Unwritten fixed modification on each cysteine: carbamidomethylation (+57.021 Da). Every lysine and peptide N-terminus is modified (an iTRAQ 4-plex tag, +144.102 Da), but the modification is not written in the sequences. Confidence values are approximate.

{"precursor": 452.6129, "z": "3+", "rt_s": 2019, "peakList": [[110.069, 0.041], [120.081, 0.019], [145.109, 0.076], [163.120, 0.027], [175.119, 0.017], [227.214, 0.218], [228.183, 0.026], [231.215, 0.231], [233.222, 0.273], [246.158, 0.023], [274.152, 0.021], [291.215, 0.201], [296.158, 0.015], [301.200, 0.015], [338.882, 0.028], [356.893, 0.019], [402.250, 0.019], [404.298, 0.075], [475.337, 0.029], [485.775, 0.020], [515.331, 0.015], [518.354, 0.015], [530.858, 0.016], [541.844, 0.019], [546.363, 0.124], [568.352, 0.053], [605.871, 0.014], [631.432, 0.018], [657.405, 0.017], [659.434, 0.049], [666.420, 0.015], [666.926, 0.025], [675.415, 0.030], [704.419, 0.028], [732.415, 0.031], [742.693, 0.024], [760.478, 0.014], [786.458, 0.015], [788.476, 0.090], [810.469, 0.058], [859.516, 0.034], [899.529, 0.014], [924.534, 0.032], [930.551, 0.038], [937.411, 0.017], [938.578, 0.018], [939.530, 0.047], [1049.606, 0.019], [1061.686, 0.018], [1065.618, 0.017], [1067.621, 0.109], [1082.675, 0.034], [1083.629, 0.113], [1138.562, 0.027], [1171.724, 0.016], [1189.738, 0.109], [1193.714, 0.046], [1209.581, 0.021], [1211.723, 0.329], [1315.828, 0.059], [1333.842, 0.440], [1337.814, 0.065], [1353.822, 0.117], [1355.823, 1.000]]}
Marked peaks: -
Peptide: not identified
Precursor neutral mass: 1354.817 Da

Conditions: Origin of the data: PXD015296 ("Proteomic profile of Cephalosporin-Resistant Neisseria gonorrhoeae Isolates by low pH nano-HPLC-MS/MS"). Species of origin: Neisseria gonorrhoeae. Recorded for this sample: material: cells; medium: GC agar; time: 20 h growth; extract: whole-cell lysate, tryptic peptides; itraq channels: reference strain ATCC 49226 (114) and three cephalosporin-resistant clinical isolates (115, 116, 117). Digestion was done with trypsin. Data were collected on Q Exactive.